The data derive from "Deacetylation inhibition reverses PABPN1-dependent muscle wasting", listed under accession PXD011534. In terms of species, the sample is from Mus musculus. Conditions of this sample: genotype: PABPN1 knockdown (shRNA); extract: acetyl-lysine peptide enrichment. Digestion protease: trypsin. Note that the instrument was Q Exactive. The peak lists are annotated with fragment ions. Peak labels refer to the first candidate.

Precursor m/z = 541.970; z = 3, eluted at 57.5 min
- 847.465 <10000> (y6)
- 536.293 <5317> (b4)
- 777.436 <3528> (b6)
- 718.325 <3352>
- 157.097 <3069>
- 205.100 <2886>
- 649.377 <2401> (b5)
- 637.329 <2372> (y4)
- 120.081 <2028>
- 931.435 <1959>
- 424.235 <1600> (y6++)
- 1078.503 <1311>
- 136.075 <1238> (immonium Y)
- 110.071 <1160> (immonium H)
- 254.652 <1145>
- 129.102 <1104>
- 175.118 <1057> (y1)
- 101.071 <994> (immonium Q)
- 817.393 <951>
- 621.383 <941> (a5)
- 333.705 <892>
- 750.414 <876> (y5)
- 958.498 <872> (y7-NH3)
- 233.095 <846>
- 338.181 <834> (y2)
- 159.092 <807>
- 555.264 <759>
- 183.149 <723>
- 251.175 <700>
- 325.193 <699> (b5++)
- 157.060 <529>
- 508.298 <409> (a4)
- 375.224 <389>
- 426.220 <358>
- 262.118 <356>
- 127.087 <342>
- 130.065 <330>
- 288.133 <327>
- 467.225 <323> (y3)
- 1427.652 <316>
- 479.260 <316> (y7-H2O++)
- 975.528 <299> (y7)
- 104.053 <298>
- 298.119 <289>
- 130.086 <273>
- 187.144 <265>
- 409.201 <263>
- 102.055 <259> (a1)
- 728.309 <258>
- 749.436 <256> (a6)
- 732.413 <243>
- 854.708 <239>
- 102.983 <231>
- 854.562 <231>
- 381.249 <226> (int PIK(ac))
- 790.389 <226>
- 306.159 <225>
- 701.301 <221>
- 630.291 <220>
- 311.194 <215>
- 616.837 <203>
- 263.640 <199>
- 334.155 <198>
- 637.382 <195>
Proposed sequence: ERLHLQPIK(ac)EYR, probability 99%
Modifications: acetylation on K9
Calculated monoisotopic mass: 1622.8893 Da
Taxon: Mus musculus
Measured neutral mass: 1622.888 Da
Stretches of unproven order: E1-H4
Likely interfering peptide: TMEWFNVYEHNR (3+, m/z 542.58): 233.10 -> b2; 426.22 -> y3; 555.26 -> y4; 718.33 -> y5; 817.39 -> y6; 931.44 -> y7; 1078.50 -> y8